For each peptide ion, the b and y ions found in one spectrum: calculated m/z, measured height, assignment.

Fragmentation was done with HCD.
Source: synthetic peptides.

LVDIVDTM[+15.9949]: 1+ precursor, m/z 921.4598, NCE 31
[166.053,15] "y1"
[213.160,16] "b2"
[267.101,26] "y2"
[328.187,100] "b3"
[382.128,9] "y3"
[441.271,30] "b4"
[481.196,10] "y4"
[540.339,5] "b5"
[594.280,2] "y5"
[655.366,2] "b6"
[756.414,1] "b7"

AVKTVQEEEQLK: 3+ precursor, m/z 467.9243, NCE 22
[147.113,4] "y1"
[171.113,19] "b2"
[260.197,4] "y2"
[314.195,9] "b6^2+"
[378.716,4] "b7^2+"
[388.195,1] "y6^2+"
[388.255,3] "y3"
[400.255,2] "b4"
[452.225,4] "y7^2+"
[499.324,6] "b5"
[517.298,13] "y4"
[616.330,100] "y10^2+"
[627.382,5] "b6"
[628.330,2] "b11^2+"
[646.341,22] "y5"
[665.864,15] "y11^2+"
[756.425,3] "b7"
[775.383,32] "y6"
[903.442,2] "y7"
[1103.558,1] "y9"

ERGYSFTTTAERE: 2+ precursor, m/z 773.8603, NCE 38
[148.060,7] "y1"
[286.151,15] "b2"
[304.162,19] "y2"
[343.172,3] "b3"
[421.196,3] "b7^2+"
[433.204,4] "y3"
[504.241,12] "y4"
[506.236,2] "b4"
[593.268,4] "b5"
[605.289,7] "y5"
[700.334,19] "b12^2+"
[706.337,11] "y6"
[709.339,100] "y12^2+"
[740.336,7] "b6"
[807.384,15] "y7"
[841.384,8] "b7"
[942.432,5] "b8"
[954.453,10] "y8"
[1041.485,19] "y9"
[1043.479,5] "b9"
[1114.516,7] "b10"
[1204.548,4] "y10"
[1243.559,9] "b11"
[1261.570,21] "y11"

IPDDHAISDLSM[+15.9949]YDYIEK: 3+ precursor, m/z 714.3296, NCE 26
[147.113,16] "y1"
[211.144,3] "b2"
[276.155,29] "y2"
[325.151,12] "b6^2+"
[326.171,2] "b3"
[381.693,11] "b7^2+"
[389.239,15] "y3"
[415.700,3] "y6^2+"
[425.209,7] "b8^2+"
[482.722,97] "b9^2+"
[489.218,28] "y7^2+"
[532.734,56] "y8^2+"
[539.264,26] "b10^2+"
[552.303,21] "y4"
[578.257,7] "b5"
[582.780,13] "b11^2+"
[589.276,15] "y9^2+"
[649.294,36] "b6"
[656.298,15] "b12^2+"
[667.330,37] "y5"
[690.305,8] "y11^2+"
[737.830,3] "b13^2+"
[762.378,23] "b7"
[795.343,19] "b14^2+"
[830.393,100] "y6"
[849.410,8] "b8"
[876.875,13] "b15^2+"
[964.437,82] "b9"
[965.922,17] "y16^2+"
[977.428,63] "y7"
[997.938,3] "b17^2+"
[1014.449,41] "y17^2+"
[1064.460,94] "y8"
[1077.521,45] "b10"
[1164.553,14] "b11"
[1177.545,11] "y9"
[1292.572,3] "y10"
[1379.604,12] "y11"

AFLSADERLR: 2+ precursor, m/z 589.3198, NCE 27
[175.119,56] "y1"
[219.113,100] "b2"
[288.203,11] "y2"
[332.197,32] "b3"
[344.690,6] "y5^2+"
[380.209,8] "y6^2+"
[419.229,11] "b4"
[423.725,25] "y7^2+"
[444.304,36] "y3"
[480.267,72] "y8^2+"
[490.266,5] "b5"
[553.801,31] "y9^2+"
[573.347,92] "y4"
[605.293,33] "b6"
[688.374,11] "y5"
[734.336,5] "b7"
[846.443,31] "y7"
[890.437,10] "b8"
[959.527,10] "y8"
[1003.521,20] "b9"

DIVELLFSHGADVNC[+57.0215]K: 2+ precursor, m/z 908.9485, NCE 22
[147.113,15] "y1"
[229.118,20] "b2"
[307.143,31] "y2"
[328.187,20] "b3"
[421.186,65] "y3"
[457.229,53] "b4"
[520.255,84] "y4"
[570.313,60] "b5"
[624.296,9] "y11^2+"
[635.282,25] "y5"
[680.838,27] "y12^2+"
[683.397,56] "b6"
[706.319,11] "y6"
[745.359,35] "y13^2+"
[763.340,73] "y7"
[794.893,57] "y14^2+"
[830.466,27] "b7"
[835.896,9] "b15^2+"
[851.435,17] "y15^2+"
[917.498,19] "b8"
[987.431,94] "y9"
[1054.557,26] "b9"
[1111.578,9] "b10"
[1134.500,100] "y10"
[1182.615,24] "b11"
[1247.584,37] "y11"
[1297.642,68] "b12"
[1360.668,23] "y12"
[1396.711,48] "b13"
[1489.710,13] "y13"
[1510.754,26] "b14"
[1670.784,13] "b15"

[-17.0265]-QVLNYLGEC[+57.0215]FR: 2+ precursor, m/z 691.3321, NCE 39
[175.119,17] "y1"
[211.108,5] "b2"
[322.187,6] "y2"
[324.192,22] "b3"
[438.235,15] "b4"
[482.218,20] "y3"
[601.298,24] "b5"
[611.261,8] "y4"
[668.282,100] "y5"
[781.366,57] "y6"
[944.429,23] "y7"
[1058.472,12] "y8"

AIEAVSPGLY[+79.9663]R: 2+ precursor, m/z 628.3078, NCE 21
[175.119,2] "y1"
[185.128,21] "b2"
[314.171,18] "b3"
[343.157,3] "y5^2+"
[385.208,38] "b4"
[386.673,3] "y6^2+"
[418.149,4] "y2"
[436.207,2] "y7^2+"
[484.277,42] "b5"
[536.247,27] "y9^2+"
[571.309,22] "b6"
[588.254,11] "y4"
[592.789,2] "y10^2+"
[685.307,68] "y5"
[772.339,100] "y6"
[838.467,1] "b9"
[871.407,25] "y7"
[942.444,23] "y8"
[1071.487,13] "y9"

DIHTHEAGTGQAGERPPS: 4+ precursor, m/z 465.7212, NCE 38
[106.050,10] "y1"
[203.103,23] "y2"
[229.118,7] "b2"
[300.155,48] "y3"
[302.646,6] "b5^2+"
[366.177,17] "b3"
[367.167,27] "b6^2+"
[402.685,22] "b7^2+"
[431.196,28] "b8^2+"
[449.723,2] "y9^2+"
[456.257,29] "y4"
[467.225,9] "b4"
[481.720,16] "b9^2+"
[510.231,21] "b10^2+"
[574.260,4] "b11^2+"
[585.299,31] "y5"
[604.284,11] "b5"
[642.321,100] "y6"
[713.358,43] "y7"
[733.326,12] "b6"
[804.363,9] "b7"
[861.385,10] "b8"
[1019.454,3] "b10"

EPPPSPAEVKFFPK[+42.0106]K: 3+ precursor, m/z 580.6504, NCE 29
[147.113,3] "y1"
[227.103,4] "b2"
[317.218,2] "y2"
[324.155,1] "b3"
[414.271,19] "y3"
[418.755,3] "y6^2+"
[468.289,5] "y7^2+"
[532.811,1] "y8^2+"
[561.340,5] "y4"
[616.856,28] "y10^2+"
[660.372,12] "y11^2+"
[708.408,10] "y5"
[708.898,44] "y12^2+"
[757.424,100] "y13^2+"
[836.503,4] "y6"
[935.571,3] "y7"
[1064.614,1] "y8"
[1135.651,1] "y9"
[1232.704,3] "y10"
[1319.736,1] "y11"

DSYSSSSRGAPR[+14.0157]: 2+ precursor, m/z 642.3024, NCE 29
[189.135,4] "y1"
[286.187,3] "y2"
[366.130,2] "b3"
[414.246,5] "y4"
[459.741,2] "y9^2+"
[541.273,4] "y10^2+"
[584.789,100] "y11^2+"
[870.359,2] "b8"
[998.417,6] "b10"
[1095.470,4] "b11"